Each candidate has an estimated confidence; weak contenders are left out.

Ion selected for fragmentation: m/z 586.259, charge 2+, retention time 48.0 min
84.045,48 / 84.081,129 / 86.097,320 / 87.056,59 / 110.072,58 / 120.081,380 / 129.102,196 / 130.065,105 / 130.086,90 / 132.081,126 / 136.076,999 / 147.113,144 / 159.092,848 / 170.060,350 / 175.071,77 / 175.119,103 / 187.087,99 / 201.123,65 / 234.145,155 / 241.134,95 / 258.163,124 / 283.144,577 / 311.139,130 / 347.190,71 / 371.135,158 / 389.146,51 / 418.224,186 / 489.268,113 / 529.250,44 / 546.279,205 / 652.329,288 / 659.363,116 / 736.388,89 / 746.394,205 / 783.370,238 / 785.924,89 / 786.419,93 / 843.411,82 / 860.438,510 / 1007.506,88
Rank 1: DSWMYAAAEK
Probability correct: 0.99
Alternative assignments: nothing close
Chemical formula: C52H74N12O17S | Matched intensity: 46% | Observed mass: 1170.503 Da | Order taken from the database: D1-W3, A8-E9
Assigned peaks: immonium Y (136.076), immonium W (159.092), y6 (652.329), y7 (783.370), y1-H2O (129.102), y4 (418.224), b3-H2O (371.135), y1 (147.113), immonium K-NH3 (84.081), y5 (489.268), y1-NH3 (130.086), a2 (175.071), y3 (347.190), b3 (389.146), immonium E-H2O (84.045)
Looks chimeric with: YFNSIQGWR [z=2] - y1 (175.119), b2 (311.139), y4 (546.279), y5 (659.363), y6 (746.394), y7 (860.438), y8 (1007.506)

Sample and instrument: organism=Maribacter sp. MAR_2009_72. Recorded for this sample: strain: MAR_2009_72 (DSM 29384); material: cells; medium: HaHa_100V with 0.3 g/L casamino acids; treatment: galactose; dose: 2 g/L; time: harvest at OD600 0.25. Enzyme used for proteolysis: trypsin. The spectra come from Q Exactive HF, and fragmentation was by HCD.